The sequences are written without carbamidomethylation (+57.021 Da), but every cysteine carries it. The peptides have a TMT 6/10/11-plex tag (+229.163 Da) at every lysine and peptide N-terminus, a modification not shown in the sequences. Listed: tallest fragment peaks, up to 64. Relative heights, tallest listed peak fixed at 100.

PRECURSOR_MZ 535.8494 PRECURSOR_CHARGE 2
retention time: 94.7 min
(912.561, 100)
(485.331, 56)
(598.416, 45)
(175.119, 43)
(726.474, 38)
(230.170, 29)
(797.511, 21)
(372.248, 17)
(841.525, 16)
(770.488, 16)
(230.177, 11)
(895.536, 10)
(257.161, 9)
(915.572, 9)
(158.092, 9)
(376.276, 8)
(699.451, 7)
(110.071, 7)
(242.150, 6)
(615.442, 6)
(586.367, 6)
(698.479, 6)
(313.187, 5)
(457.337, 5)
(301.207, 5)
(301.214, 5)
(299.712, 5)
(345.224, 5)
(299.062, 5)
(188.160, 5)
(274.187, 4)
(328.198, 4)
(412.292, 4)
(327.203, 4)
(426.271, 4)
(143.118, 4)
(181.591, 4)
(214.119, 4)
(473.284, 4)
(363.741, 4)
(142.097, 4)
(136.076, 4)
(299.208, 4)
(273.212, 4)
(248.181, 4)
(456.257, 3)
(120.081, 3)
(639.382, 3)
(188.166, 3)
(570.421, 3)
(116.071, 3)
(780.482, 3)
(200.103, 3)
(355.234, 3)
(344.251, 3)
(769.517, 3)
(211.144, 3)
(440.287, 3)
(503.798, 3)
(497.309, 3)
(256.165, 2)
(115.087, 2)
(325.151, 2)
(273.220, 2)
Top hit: AALLQAVR
Reliability: 99%
PTMs: only the fixed ones
Elemental formula: C45[13C]4H88N13[15N]O12
Error: +3.0 ppm
Bond coverage: 7 of 7
Observed mass: 1069.684 Da
Assignments:
* 485.331 = b3
* 598.416 = b4
* 175.119 = y1
* 726.474 = b5
* 230.170 = tag ion
* 797.511 = b6
* 372.248 = b2
* 770.488 = y7
* 257.161 = y2-NH3
* 158.092 = y1-NH3
* 699.451 = y6
* 242.150 = internal LQ
* 586.367 = y5
* 698.479 = a5
* 313.187 = internal LQA
* 457.337 = a3
* 301.207 = b1
* 345.224 = y3
* 274.187 = y2
* 328.198 = y3-NH3
* 426.271 = internal ALLQ
* 473.284 = y4
* 273.212 = a1
* 456.257 = y4-NH3
* 570.421 = a4
* 780.482 = b6-NH3
* 200.103 = internal QA
* 355.234 = internal LLQ
* 344.251 = a2
* 769.517 = a6

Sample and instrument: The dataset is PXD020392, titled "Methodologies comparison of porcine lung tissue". Species sampled: Sus scrofa domesticus. Lung proteins extracted by boiling in SDS/NP-40 lysis buffer, BCA and in-gel quantitation, TMT 11-plex labelling, peptide fractionation, Orbitrap LC-MS with MS2, SPS-MS3 or RTS-MS3 acquisition. Recorded for this sample: material: lung tissue; tmt mix: control and hydrogen sulfide inhalation lung samples; fraction: fraction 4. For digestion, trypsin was used. These are HCD spectra acquired on Orbitrap Fusion Lumos.